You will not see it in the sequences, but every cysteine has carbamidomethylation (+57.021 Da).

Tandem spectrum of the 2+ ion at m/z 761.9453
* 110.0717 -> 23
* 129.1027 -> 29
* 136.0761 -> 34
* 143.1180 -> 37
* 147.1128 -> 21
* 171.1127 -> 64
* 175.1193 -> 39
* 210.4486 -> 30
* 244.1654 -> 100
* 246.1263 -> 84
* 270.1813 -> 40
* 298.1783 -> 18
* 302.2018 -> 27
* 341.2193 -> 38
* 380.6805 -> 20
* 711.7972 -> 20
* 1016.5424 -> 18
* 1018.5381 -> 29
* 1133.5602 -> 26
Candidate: AVVAVTDATQPLIPK
Est. probability: 0.90
Modified residues: none; Elemental formula: C69H119N17O21; Bonds covered: 5 of 14; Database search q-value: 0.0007; From protein: Helicase-associated domain-containing protein (PTTT1_LOCUS37929, A0A8J9X6K0); Precursor neutral mass: 1521.876 Da
What each peak is: 129.1027 y1-18, 143.1180 a2, 147.1128 y1, 171.1127 b2, 244.1654 y2, 270.1813 b3, 341.2193 b4

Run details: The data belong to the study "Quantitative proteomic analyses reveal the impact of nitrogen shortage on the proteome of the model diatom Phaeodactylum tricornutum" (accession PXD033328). Species: Phaeodactylum tricornutum. 20 µg protein stacked in NuPAGE gel, in-gel trypsin digestion, tip-based strong cation exchange into 4 fractions, C18 desalting; nanoLC (Reprosil C18, 140 min gradient) on Q Exactive HF, data-dependent MS/MS. Conditions of this sample: strain: Pt1 CCMP2561; material: cells; time: 7 days. The peptides come from proteins digested with trypsin. Setup: Q Exactive HF, HCD.